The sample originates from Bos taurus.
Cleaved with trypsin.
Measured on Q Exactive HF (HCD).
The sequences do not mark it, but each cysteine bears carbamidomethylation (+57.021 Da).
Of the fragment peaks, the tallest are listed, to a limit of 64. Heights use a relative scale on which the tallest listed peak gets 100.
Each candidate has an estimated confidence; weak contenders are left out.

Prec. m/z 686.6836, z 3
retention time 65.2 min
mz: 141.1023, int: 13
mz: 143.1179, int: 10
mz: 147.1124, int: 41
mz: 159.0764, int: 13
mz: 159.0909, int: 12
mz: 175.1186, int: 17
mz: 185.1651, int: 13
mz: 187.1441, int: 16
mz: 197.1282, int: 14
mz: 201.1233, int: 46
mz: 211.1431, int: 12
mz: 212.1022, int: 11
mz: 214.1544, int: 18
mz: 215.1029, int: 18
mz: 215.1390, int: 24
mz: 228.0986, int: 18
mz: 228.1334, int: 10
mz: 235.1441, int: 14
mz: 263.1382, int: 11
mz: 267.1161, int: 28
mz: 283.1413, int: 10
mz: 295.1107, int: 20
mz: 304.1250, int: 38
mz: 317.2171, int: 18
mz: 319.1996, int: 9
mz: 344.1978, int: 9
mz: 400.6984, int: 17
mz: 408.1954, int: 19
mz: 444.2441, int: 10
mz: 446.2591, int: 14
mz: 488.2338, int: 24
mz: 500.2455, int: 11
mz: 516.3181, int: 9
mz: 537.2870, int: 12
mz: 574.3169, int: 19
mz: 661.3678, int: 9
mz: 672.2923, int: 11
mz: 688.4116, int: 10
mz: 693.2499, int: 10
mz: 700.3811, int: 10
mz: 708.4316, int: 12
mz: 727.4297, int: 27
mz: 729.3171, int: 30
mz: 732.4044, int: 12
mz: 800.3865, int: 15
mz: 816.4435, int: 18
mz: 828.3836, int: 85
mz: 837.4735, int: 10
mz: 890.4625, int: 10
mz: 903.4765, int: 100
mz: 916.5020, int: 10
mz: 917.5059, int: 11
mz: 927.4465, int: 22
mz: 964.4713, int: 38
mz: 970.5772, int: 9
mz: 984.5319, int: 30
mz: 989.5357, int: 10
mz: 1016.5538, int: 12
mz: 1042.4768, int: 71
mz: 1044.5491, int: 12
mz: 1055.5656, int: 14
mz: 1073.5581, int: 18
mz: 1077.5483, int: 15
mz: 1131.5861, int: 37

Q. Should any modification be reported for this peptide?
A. Yes. Modification(s): deamidation on N4.

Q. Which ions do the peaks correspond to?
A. [(147.1124, "y(1) +K"), (317.2171, "y(3) +GL"), (446.2591, "y(4) +E"), (574.3169, "y(5) +Q"), (816.4435, "y(7) +EL"), (903.4765, "y(8) +S"), (1016.5538, "y(9) +I"), (1131.5861, "y(10) +D"), (500.2455, "b(4)"), (672.2923, "b(6) +GD"), (729.3171, "b(7) +G"), (828.3836, "b(8) +V"), (927.4465, "b(9) +V"), (1042.4768, "b(10) +D"), (964.4713, "y(18)-NH3++"), (201.1233, "a(2)"), (800.3865, "a(8)"), (215.1029, "internal VD")]

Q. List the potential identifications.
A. LDRN(deam)GDGVVDISELQEGLK (95%)

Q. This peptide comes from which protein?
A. Mitochondrial adenyl nucleotide antiporter SLC25A24 (SLC25A24, A5PJZ1), residues 31 to 49.

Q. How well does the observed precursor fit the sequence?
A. Calculation gives m/z 686.6832, hence an error of +0.6 ppm.